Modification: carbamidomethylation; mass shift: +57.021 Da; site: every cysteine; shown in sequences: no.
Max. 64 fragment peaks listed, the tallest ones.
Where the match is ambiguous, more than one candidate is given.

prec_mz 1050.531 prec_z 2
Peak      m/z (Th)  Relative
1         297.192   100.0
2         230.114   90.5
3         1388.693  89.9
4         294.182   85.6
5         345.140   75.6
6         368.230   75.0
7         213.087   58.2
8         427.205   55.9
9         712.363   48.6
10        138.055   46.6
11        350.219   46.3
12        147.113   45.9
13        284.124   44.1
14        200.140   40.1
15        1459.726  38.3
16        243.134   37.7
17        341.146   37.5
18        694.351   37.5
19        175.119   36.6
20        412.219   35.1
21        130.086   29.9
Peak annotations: 147.113 y1 | 294.182 y2 | 1388.693 y12 | 1459.726 y13 | 230.114 b2 | 345.140 b3 | 712.363 b7 | 130.086 y1-NH3 | 213.087 b2-NH3 | 694.351 b7-H2O | 200.140 AK internal | 243.134 LE internal | 284.124 DPA internal | 297.192 PAK internal | 341.146 QDP internal | 368.230 PAKA internal | 412.219 DPAK internal
Top candidate: TQDPAKAPDSPDVLEIEFK (probable, 90%)
Modifications: none | Calculated mass: 2099.0423 Da | Intensity explained: 84% | Source protein: Argininosuccinate synthase (ASS1, A0A3Q2HRU5) | Residues: 288-306 | Species: Equus caballus | Measured neutral mass: 2099.047 Da | Residues whose order the peaks leave open: T1-Q2, P4-K6, P8-E17

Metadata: Sample species: Equus caballus. Experimental condition: material: synovial fluid; health: healthy; collection: post mortem, abattoir; extract: ProteoMiner low-abundance protein enrichment, on-bead tryptic digest. Protease used: trypsin. Instrument used: Q Exactive.